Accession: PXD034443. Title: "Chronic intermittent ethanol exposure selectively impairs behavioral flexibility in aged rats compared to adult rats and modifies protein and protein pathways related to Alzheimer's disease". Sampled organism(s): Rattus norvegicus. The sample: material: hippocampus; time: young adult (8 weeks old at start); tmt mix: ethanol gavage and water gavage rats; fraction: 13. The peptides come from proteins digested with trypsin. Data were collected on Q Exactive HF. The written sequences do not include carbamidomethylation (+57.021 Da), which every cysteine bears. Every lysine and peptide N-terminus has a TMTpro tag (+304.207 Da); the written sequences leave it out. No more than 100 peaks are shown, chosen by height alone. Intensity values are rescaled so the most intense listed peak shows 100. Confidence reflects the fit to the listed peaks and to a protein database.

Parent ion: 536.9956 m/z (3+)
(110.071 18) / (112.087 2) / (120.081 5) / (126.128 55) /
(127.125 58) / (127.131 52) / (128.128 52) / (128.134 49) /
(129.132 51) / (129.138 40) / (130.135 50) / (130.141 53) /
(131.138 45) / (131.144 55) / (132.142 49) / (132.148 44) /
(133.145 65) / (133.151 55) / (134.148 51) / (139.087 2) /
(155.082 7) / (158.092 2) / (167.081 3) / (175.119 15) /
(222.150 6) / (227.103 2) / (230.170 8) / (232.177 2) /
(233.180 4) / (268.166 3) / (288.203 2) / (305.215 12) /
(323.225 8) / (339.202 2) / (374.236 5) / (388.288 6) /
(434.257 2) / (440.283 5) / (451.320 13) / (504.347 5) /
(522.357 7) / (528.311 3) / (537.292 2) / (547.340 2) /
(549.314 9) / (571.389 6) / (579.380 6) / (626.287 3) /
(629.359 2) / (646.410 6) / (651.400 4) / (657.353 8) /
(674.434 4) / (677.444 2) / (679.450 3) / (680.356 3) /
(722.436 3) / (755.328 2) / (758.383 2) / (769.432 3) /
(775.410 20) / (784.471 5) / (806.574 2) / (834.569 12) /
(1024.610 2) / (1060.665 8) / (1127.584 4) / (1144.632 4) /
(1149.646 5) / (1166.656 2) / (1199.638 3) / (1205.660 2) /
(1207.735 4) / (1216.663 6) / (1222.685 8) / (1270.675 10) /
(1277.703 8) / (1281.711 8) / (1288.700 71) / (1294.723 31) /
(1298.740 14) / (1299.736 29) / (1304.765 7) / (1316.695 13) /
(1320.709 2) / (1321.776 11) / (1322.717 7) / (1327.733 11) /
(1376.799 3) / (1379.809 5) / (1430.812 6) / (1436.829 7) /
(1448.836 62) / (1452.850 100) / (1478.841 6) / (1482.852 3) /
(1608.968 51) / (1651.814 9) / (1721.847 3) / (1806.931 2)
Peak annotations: 175.119 = y1+ | 288.203 = y2+ | 549.314 = y4+ | 775.410 = y6+ | 834.569 = b2+ | 1060.665 = b4+ | 1207.735 = b5+ | 1321.776 = b6+ | 158.092 = y1-NH3+ | 758.383 = y6-NH3+ | 806.574 = a2+ | 1608.968 = p+ | 112.087 = Imm-R-NH3 | 120.081 = Imm-F | 305.215 = tag ion | 126.128 = reporter | 127.125 = reporter | 127.131 = reporter | 128.128 = reporter | 128.134 = reporter | 129.132 = reporter | 129.138 = reporter | 130.135 = reporter | 130.141 = reporter | 131.138 = reporter | 131.144 = reporter | 132.142 = reporter | 132.148 = reporter | 133.145 = reporter | 133.151 = reporter | 134.148 = reporter
Match: PKPEFNIR - 90%
Calculated mass: 1607.9645 Da
Error: +0.3 ppm
Explained intensity: 61%
Cleavages seen: 5 of 7
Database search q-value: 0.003
Protein's organism: Rattus norvegicus
Order taken from the database: P1-K2, P3-E4